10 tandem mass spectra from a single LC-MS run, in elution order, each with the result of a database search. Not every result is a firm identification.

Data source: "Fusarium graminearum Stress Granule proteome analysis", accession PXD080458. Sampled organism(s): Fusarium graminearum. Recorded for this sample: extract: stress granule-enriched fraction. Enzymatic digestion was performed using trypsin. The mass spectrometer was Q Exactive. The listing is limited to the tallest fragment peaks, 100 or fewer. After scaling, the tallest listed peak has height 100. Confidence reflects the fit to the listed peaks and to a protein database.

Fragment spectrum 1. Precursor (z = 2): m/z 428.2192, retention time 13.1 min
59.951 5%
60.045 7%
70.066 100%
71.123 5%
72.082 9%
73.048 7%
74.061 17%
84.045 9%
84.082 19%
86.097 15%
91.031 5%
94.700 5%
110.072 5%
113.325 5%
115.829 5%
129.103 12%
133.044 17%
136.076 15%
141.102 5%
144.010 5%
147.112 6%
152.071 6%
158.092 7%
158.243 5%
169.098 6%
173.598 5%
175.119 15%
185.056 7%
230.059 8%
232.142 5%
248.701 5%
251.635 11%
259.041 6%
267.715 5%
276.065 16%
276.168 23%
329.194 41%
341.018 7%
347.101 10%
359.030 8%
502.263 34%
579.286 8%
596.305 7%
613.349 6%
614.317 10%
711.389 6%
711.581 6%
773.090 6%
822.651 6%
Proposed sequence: no confident match
Observed mass: 854.424 Da

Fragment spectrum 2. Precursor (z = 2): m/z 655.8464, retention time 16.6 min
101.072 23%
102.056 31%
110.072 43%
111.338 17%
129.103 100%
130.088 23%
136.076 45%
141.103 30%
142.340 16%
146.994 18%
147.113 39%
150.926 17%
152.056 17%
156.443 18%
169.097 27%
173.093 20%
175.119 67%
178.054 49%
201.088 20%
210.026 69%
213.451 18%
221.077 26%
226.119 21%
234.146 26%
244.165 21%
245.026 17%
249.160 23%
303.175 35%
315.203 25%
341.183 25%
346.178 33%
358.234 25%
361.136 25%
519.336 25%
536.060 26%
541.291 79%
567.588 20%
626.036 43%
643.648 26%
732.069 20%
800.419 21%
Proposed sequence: none found
Observed mass: 1309.678 Da

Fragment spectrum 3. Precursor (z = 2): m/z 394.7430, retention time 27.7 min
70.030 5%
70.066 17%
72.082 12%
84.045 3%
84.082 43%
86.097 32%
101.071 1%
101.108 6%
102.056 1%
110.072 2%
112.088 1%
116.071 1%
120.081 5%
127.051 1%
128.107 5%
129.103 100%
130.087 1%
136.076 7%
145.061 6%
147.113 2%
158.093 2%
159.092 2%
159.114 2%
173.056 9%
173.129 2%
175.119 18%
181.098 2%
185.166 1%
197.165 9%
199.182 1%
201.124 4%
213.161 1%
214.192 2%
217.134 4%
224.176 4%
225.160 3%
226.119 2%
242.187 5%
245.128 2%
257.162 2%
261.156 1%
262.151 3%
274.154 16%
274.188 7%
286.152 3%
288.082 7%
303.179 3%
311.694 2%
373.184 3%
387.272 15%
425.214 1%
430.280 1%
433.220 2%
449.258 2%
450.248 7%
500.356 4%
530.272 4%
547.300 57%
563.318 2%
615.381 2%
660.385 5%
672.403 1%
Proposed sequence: no confident match
Observed mass: 787.471 Da

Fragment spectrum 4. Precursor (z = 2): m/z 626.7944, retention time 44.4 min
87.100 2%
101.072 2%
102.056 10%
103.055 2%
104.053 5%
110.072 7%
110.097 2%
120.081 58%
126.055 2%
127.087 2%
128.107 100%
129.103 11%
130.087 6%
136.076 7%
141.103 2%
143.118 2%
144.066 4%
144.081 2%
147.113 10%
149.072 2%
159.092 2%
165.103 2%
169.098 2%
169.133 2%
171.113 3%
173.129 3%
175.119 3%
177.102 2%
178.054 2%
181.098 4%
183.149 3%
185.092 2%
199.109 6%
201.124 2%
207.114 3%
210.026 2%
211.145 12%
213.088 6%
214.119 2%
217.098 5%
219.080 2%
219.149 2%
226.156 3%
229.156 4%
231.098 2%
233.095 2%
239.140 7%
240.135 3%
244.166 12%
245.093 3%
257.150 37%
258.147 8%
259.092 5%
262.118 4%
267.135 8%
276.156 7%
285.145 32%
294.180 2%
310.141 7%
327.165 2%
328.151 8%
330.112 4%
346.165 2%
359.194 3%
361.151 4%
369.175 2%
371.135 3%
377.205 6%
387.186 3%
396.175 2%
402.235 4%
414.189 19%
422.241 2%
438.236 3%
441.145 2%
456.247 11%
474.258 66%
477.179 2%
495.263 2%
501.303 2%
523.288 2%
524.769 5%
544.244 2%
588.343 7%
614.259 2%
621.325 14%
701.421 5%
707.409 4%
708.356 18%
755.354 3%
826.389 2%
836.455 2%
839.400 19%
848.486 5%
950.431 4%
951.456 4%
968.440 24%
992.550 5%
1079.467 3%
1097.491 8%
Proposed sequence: unassigned
Observed mass: 1251.574 Da

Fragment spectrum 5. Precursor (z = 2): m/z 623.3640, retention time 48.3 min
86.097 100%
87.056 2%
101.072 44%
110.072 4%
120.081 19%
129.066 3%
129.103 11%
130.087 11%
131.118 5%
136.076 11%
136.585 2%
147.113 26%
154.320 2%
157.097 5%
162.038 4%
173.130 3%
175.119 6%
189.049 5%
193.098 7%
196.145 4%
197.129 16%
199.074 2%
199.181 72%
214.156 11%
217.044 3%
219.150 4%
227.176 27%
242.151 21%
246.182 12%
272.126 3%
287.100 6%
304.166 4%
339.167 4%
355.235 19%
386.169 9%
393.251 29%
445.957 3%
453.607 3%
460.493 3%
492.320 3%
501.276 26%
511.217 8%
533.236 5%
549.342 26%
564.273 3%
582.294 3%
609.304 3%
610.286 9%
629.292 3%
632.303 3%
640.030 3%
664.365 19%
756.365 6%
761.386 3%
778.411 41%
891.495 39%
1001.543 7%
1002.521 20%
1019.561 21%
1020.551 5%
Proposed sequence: unidentified
Observed mass: 1244.713 Da

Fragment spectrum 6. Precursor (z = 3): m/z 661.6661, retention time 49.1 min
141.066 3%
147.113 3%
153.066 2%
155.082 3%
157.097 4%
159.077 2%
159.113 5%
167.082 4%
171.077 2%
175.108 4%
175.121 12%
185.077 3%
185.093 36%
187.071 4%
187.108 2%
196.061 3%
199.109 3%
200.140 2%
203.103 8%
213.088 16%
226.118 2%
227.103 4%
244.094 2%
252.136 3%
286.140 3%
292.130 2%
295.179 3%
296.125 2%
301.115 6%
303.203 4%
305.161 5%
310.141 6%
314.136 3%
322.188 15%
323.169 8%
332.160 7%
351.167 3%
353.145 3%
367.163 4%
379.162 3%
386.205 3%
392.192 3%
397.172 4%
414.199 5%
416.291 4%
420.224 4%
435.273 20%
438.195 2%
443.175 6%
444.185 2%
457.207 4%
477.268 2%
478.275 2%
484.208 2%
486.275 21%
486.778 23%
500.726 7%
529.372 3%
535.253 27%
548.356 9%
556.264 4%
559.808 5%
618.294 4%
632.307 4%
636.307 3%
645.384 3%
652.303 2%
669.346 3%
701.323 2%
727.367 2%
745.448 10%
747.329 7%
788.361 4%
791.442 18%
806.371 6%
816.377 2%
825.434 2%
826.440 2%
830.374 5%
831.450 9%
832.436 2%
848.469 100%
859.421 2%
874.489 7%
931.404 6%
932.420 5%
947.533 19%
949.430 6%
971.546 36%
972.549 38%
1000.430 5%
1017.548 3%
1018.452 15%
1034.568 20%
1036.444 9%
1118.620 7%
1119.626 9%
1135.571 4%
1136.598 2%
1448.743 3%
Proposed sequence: unidentified
Observed mass: 1981.976 Da
Some peaks fit a peptide that may have been co-isolated: TTFPETDILGVK [z=2] - 147.113 y1 | 203.103 b2 | 303.203 y3 | 529.372 y5 | 745.448 y7 | 874.489 y8 | 971.546 y9

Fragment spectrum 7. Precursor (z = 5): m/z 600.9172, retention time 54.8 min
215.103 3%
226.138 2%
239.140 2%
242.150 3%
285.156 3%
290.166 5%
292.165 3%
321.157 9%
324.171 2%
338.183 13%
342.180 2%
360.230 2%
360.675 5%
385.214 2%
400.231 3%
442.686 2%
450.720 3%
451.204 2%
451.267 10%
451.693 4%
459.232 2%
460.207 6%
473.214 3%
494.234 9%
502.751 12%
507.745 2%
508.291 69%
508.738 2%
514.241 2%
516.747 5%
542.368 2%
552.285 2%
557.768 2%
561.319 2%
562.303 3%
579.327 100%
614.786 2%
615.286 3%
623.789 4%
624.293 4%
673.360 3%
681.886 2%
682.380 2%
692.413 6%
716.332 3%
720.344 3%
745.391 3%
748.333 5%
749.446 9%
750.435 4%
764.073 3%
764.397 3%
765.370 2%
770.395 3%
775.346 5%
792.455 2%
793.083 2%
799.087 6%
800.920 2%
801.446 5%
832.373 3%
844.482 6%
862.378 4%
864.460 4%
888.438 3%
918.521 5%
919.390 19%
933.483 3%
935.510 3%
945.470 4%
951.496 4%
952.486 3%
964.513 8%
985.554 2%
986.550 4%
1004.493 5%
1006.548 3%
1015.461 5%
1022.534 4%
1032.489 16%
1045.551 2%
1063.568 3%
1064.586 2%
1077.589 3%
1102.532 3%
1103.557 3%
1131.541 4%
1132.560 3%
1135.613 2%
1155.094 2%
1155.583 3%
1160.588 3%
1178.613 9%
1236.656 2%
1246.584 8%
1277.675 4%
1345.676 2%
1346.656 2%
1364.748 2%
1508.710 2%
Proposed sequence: not identified
Observed mass: 2999.550 Da

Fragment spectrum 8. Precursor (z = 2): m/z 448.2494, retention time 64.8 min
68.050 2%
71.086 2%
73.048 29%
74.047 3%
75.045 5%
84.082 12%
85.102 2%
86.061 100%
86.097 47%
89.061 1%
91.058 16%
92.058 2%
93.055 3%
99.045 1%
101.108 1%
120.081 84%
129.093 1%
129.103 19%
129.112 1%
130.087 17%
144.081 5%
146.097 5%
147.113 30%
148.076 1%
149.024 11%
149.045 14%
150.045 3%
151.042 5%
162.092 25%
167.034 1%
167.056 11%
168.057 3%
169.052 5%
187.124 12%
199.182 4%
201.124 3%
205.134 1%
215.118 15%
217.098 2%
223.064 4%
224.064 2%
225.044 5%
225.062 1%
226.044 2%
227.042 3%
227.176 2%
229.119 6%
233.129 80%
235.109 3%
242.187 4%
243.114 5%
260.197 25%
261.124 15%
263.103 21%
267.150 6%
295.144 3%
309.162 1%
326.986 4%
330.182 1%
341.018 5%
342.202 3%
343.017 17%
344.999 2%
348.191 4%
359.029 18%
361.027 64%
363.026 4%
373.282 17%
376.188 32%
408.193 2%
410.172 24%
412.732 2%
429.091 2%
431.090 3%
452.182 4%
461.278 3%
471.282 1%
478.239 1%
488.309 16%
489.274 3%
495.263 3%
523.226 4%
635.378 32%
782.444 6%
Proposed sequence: unknown
Observed mass: 894.484 Da

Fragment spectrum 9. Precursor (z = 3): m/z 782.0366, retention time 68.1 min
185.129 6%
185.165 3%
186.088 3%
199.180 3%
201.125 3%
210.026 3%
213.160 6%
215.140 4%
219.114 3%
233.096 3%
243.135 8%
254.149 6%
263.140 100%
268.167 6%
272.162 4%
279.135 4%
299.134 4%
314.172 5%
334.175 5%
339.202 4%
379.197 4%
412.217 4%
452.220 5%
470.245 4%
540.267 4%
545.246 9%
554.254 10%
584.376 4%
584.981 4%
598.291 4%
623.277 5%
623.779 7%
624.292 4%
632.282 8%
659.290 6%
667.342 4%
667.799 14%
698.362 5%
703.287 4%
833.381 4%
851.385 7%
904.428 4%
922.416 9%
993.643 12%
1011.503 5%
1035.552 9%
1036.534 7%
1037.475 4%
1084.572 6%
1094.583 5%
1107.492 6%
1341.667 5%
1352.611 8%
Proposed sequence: none found
Observed mass: 2343.088 Da

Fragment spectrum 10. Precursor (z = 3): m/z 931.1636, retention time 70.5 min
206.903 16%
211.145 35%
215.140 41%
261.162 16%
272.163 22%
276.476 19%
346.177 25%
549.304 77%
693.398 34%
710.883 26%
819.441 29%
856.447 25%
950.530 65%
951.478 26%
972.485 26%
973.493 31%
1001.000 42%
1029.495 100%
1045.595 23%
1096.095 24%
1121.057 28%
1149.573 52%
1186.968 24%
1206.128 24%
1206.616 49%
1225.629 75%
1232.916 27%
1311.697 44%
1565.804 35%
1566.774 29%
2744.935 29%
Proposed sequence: none found
Observed mass: 2790.469 Da